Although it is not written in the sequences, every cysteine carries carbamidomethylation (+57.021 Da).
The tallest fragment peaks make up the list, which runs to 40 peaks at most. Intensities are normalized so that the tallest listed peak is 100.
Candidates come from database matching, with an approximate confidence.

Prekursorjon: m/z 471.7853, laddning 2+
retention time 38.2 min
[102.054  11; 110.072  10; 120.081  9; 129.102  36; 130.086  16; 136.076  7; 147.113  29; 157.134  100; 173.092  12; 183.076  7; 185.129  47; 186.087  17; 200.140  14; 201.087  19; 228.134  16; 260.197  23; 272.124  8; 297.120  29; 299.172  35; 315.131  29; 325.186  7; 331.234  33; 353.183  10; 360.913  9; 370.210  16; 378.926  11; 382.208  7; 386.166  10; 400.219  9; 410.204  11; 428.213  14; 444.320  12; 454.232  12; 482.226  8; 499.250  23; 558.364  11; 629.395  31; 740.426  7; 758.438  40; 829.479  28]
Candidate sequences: {"LAEANLALK": 0.99}
PTMs: none | Formula: C42H75N11O13 | Bond coverage: 8 of 8 | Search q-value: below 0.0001
Fragment assignments:
  147.113 y1+
  260.197 y2+
  331.234 y3+
  444.320 y4+
  558.364 y5+
  629.395 y6+
  758.438 y7+
  829.479 y8+
  185.129 b2+
  499.250 b5+
  129.102 y1-H2O+
  130.086 y1-NH3+
  740.426 y7-H2O+
  482.226 b5-NH3+
  157.134 a2+
  173.092 AE-CO internal
  183.076 AE-H2O internal
  186.087 AN internal
  200.140 NL-CO internal
  201.087 AE internal
  228.134 NL internal
  272.124 AEA internal
  297.120 EAN-H2O internal
  299.172 ANL internal
  315.131 EAN internal
  370.210 ANLA internal
  386.166 AEAN internal
  428.213 EANL internal
  102.054 immonium E

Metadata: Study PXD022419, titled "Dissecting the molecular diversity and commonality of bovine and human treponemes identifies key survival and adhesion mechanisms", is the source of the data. Experimental condition: material: cell pellet. enzyme=trypsin. MS instrument: Q Exactive.